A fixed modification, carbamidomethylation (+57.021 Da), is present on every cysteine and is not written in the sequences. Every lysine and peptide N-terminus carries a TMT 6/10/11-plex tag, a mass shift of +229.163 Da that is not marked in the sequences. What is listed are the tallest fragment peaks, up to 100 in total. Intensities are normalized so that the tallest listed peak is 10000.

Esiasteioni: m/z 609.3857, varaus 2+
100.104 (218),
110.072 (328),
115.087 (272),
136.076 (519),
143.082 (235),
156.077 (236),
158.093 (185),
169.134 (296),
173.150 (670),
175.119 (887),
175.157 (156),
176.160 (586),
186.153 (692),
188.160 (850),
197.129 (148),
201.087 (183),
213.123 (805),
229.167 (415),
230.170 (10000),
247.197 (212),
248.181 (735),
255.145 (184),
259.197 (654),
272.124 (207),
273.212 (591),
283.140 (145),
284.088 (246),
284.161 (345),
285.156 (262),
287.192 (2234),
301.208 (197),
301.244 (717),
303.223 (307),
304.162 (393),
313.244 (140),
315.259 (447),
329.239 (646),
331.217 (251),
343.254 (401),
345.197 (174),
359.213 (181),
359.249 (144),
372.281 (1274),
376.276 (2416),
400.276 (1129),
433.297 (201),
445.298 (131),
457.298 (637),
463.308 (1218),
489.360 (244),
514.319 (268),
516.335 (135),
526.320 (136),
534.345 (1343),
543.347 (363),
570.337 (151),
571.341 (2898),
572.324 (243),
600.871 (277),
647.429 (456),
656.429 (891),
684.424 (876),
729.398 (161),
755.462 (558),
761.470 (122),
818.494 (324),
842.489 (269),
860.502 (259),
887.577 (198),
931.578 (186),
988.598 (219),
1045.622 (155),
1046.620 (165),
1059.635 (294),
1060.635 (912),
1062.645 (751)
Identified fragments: 376.276 y1, 463.308 y2, 534.345 y3, 647.429 y4, 761.470 y5, 818.494 y6, 931.578 y7, 287.192 b1, 400.276 b2, 457.298 b3, 571.341 b4, 684.424 b5, 755.462 b6, 842.489 b7, 359.249 y1-NH3, 445.298 y2-H2O, 516.335 y3-H2O, 259.197 a1, 372.281 a2, 543.347 a4, 656.429 a5, 600.871 prec-NH3^2, 285.156 internal LGN, 230.170 cleaved tag
ID: GLGNIASK - 99%
Chemical formula: C48[13C]8H98N12[15N]2O15
Precursor error: +1.9 ppm
Matched intensity: 61%
Backbone bonds with an ion: 7 of 7
Neutral mass: 1216.757 Da

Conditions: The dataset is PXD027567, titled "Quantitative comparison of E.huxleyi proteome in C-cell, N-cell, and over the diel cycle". Taxon: Emiliania huxleyi. Protease: trypsin. Fragmentation was carried out by HCD, with Q Exactive HF as the instrument.